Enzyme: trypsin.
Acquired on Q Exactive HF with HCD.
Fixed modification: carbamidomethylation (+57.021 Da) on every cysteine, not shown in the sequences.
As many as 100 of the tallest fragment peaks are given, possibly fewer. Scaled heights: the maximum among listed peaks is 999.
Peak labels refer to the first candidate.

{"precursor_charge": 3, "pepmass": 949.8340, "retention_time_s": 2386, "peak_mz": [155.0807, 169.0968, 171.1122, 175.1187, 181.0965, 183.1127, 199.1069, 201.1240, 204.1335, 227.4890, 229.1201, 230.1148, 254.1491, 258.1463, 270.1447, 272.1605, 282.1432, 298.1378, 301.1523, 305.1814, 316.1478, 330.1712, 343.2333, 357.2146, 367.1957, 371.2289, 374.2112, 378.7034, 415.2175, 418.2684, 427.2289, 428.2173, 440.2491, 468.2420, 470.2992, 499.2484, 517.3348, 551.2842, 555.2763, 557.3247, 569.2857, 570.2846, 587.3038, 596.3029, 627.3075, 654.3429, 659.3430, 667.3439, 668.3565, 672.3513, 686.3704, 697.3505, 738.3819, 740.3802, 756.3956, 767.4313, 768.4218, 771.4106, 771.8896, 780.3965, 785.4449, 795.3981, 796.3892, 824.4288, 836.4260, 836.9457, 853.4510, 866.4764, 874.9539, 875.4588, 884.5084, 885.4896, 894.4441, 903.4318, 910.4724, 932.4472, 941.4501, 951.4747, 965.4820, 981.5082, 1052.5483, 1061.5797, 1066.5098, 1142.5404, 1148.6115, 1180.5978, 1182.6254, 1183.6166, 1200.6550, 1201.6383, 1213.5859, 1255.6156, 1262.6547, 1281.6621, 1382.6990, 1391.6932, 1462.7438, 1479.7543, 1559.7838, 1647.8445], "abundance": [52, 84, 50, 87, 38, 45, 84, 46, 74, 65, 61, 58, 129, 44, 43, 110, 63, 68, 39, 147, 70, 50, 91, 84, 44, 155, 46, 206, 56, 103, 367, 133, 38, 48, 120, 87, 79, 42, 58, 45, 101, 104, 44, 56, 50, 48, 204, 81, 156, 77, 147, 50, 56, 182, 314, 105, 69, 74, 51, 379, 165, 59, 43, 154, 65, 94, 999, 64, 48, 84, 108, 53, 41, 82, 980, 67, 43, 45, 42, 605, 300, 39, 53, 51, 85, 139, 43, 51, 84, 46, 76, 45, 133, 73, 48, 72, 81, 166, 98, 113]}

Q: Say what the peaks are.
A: y8 853.4510, y9 910.4724, y10 981.5082, y8^2 427.2289, y7 756.3956, y11 1052.5483, y7^2 378.7034, y6 659.3430, y15^2 740.3802, y15 1479.7543, b8 785.4449, b7-H2O 668.3565, b4 371.2289, y17^2 824.4288, b7 686.3704, y12 1180.5978, b3-H2O 254.1491, b5 470.2992, y17 1647.8445, b3 272.1605, b9 884.5084, b8-H2O 767.4313, internal-PTTQAA 570.2846, a4 343.2333, y1 175.1187, internal-PTTQA 499.2484, y18^2 iso1 875.4588, b12 1200.6550, internal-PA 169.0968, internal-SAVV 357.2146, internal-TP 199.1069, y15-NH3 1462.7438, y13 1281.6621, internal-VSE 316.1478, internal-VSE-H2O 298.1378, y8-NH3 836.4260, internal-PPS 282.1432, internal-EV 229.1201, internal-QT 230.1148, internal-PAPTTQ 596.3029, y7-H2O 738.3819, internal-VVSE 415.2175, internal-GP 155.0807, b12-NH3 1183.6166, internal-AV 171.1122, y14 1382.6990, internal-PAPTT 468.2420, y18^2 874.9539, y3 374.2112, b2 201.1240, b6 557.3247, b2-H2O 183.1127, internal-SAV 258.1463, internal-TPAP 367.1957, internal-TPA 270.1447, b12-H2O 1182.6254, internal-PPPSTA 551.2842, internal-TQA 301.1523, internal-TP-H2O 181.0965

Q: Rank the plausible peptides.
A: LSAVVSEVVSQTPAPTTQAAGPPPSTAQR, probability 0.99

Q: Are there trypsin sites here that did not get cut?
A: No.